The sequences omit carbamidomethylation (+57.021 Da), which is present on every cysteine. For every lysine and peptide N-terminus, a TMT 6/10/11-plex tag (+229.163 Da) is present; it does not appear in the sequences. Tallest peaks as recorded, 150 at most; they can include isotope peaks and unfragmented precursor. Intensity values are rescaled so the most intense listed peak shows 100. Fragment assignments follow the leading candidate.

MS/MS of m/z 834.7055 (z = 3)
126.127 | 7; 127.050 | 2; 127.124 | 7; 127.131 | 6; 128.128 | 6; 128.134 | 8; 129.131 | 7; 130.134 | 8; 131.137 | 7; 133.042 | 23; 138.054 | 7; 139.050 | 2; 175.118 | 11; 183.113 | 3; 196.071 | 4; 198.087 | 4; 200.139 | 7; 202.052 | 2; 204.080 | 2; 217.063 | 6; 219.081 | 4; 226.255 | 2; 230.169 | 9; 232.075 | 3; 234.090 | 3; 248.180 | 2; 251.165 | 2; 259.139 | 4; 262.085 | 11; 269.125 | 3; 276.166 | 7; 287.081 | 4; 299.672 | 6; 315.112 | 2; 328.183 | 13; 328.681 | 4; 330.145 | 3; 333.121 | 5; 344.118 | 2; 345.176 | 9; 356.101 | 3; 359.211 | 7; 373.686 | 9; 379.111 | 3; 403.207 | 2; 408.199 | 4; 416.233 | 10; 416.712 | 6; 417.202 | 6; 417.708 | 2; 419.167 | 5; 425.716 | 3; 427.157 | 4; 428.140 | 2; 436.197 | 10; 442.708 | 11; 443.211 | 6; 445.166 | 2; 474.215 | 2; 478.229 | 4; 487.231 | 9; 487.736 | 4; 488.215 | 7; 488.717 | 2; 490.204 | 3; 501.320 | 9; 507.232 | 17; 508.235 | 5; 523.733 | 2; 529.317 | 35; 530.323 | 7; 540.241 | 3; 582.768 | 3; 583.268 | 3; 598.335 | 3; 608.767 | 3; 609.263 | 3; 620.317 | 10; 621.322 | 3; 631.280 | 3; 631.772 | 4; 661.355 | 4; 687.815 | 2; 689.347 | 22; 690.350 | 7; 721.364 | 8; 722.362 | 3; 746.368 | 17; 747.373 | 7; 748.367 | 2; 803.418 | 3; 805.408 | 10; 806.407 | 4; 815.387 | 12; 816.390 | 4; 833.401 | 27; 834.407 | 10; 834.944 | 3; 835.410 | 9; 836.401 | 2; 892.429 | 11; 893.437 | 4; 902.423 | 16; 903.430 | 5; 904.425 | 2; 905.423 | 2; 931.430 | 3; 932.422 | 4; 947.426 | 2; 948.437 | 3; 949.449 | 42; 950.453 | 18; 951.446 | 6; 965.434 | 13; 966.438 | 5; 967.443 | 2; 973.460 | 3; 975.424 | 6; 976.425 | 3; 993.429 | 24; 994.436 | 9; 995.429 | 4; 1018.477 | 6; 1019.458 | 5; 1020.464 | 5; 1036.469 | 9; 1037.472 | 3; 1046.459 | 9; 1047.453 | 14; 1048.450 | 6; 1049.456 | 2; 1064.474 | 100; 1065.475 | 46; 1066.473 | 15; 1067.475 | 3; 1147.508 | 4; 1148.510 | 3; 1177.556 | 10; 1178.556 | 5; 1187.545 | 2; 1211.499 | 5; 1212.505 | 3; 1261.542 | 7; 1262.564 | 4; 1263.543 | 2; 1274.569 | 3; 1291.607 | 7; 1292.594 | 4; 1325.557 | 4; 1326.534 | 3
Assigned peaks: 175.12: y1 | 276.17: y2 | 436.20: y3 | 507.23: y4 | 620.32: y5 | 721.36: y6 | 892.43: y8 | 949.45: y9 | 1177.56: y11 | 1291.61: y12 | 359.21: b1 | 416.23: b2 | 529.32: b3 | 689.35: b4 | 746.37: b5 | 993.43: b7 | 1064.47: b8 | 1211.50: b9 | 259.14: y2-NH3 | 419.17: y3-NH3 | 490.20: y4-NH3 | 931.43: y9-H2O | 932.42: y9-NH3 | 1047.45: y10-NH3 | 523.73: y10-H2O(2+) | 1274.57: y12-NH3 | 815.39: b6-H2O | 975.42: b7-H2O | 1046.46: b8-H2O | 1147.51: b9-CH4SO | 1261.54: b10-CH4SO | 501.32: a3 | 661.36: a4 | 965.43: a7 | 1036.47: a8 | 204.08: internal CA-CO | 219.08: internal AM(+15.99) | 232.08: internal CA | 234.09: internal M(+15.99)N-CO | 262.09: internal M(+15.99)N | 333.12: internal AM(+15.99)N | 344.12: internal N(+0.98)GGN | 379.11: internal CAM(+15.99) | 133.04: immonium C(cam) | 230.17: whole tag | 126.13: reporter ion | 127.12: reporter ion | 127.13: reporter ion | 128.13: reporter ion | 128.13: reporter ion | 129.13: reporter ion | 130.13: reporter ion | 131.14: reporter ion | 508.24: y4+i | 530.32: b3+i | 621.32: y5+i | 690.35: b4+i | 722.36: y6+i | 747.37: b5+i | 816.39: b6-H2O+i | 893.44: y8+i | 950.45: y9+i | 966.44: a7+i | 967.44: a7+2i | 976.43: b7-H2O+i | 994.44: b7+i | 1037.47: a8+i | 1048.45: y10-NH3+i | 1049.46: y10-NH3+2i | 1065.48: b8+i | 1066.47: b8+2i | 1067.48: b8+3i | 1148.51: b9-CH4SO+i | 1178.56: y11+i | 1212.51: b9+i
Leading candidate: EGICGSCAM(+15.99)NIN(+0.98)GGNTLACTR
Estimated confidence: tentative
Observed mass: 2501.095 Da

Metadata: This one is from Homo sapiens. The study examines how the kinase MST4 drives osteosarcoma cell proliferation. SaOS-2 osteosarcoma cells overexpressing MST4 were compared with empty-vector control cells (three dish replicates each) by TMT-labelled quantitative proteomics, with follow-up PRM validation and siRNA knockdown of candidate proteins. Recorded for this sample: strain: SaOS-2; material: osteosarcoma cells; tmt mix: MST4 overexpression and empty vector control, three replicates each. Digest: trypsin. Measured on Orbitrap Fusion (HCD).